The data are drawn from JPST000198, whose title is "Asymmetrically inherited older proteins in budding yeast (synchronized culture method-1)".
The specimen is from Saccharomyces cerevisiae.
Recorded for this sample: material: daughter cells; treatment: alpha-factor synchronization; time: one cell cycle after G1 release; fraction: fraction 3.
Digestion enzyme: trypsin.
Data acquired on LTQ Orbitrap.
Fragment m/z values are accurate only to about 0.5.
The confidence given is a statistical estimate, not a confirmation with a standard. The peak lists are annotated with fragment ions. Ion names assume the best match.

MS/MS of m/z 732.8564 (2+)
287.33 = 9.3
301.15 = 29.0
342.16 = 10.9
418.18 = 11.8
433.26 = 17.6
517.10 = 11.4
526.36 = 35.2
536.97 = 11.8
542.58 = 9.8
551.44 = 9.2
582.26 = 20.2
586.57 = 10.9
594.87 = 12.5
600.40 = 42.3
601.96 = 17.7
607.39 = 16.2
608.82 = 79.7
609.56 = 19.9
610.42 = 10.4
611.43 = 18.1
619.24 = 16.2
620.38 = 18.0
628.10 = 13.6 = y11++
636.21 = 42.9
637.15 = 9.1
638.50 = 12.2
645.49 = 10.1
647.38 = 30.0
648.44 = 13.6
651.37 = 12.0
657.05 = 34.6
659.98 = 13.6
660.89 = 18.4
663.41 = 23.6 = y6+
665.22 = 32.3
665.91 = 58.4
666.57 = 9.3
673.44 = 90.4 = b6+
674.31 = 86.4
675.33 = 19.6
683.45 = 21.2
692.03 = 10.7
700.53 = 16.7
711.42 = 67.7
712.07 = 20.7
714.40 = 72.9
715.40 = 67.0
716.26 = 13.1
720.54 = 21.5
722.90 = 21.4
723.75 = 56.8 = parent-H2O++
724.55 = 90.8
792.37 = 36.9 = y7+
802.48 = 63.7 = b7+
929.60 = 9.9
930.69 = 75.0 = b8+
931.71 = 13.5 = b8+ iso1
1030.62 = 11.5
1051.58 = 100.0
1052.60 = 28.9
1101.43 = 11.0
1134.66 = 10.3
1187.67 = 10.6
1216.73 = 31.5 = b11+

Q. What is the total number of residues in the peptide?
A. It has 13 residues.

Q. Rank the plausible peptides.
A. LPNK[Label:13C(6)]DVEQGNDMV
Posterior probability: 99%

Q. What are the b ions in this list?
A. b6, b7, b8 and b11.

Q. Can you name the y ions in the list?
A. y6, y7 and y11.

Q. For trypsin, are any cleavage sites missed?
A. None.